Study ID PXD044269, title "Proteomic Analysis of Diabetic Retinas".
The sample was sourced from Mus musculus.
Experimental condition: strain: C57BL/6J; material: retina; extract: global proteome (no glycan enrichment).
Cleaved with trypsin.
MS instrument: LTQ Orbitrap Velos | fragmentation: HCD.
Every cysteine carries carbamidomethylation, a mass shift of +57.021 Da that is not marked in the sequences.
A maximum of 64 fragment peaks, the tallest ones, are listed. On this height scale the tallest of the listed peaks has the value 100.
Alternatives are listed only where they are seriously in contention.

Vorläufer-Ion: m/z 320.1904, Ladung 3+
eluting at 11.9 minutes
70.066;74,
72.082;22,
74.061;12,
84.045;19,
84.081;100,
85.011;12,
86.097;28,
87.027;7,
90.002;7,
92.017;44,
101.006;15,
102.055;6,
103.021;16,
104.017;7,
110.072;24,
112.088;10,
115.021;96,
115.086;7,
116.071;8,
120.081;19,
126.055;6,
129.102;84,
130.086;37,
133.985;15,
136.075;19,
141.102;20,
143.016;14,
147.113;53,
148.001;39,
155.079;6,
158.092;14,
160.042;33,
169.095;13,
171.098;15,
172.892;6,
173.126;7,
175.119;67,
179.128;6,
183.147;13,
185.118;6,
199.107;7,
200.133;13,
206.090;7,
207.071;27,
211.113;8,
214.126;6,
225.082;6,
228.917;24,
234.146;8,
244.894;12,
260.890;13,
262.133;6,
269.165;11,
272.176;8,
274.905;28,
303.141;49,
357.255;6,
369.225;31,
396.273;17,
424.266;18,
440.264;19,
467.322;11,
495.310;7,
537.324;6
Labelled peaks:
147.113	y1 +K
74.061	y1 2+
357.255	y3 +PL
179.128	y3 2+
129.102	y1-H2O
130.086	y1-NH3
70.066	imm(P)
84.045	imm(E-H2O)
84.081	imm(K-NH3)
86.097	imm(L/I)
102.055	imm(E)
ID: KEDKTPLK
Estimated confidence: uncertain
Neutral mass: 957.549 Da